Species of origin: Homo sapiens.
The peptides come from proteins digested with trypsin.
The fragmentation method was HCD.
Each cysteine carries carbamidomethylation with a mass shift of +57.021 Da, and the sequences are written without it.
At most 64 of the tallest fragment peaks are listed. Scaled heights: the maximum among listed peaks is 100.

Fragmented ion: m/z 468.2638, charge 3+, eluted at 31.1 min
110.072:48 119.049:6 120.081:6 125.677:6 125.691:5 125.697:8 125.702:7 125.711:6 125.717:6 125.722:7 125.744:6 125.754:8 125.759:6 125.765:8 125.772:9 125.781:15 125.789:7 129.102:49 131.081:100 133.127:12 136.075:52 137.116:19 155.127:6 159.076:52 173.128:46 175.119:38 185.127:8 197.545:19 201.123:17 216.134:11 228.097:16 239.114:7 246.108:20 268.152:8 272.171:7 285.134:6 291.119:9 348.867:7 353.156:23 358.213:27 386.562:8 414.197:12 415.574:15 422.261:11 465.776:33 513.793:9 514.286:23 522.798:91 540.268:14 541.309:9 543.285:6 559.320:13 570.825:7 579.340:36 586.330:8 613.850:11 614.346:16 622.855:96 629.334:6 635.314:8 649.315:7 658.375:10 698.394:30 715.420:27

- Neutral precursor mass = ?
  The neutral mass is 1401.770 Da, from (m/z − 1.00728) × 3.

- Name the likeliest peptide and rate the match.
  SASLNSKPSSLRR
Chance of being right: 99%

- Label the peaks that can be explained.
  131.081 (a2); 622.855 (y11++); 522.798 (y9++); 159.076 (b2); 173.128 (internal SL-CO); 175.119 (y1); 579.340 (y10++); 465.776 (y8++); 698.394 (y6-NH3); 715.420 (y6); 358.213 (y6++); 514.286 (y9-NH3++); 246.108 (b3); 201.123 (internal SL); 614.346 (y11-NH3++); 228.097 (b3-H2O); 415.574 (y11+++); 422.261 (y7++); 613.850 (y11-H2O++); 216.134 (internal SK); 658.375 (y12++); 541.309 (internal PSSLR); 513.793 (y9-H2O++); 386.562 (y10+++); 570.825 (y10-NH3++)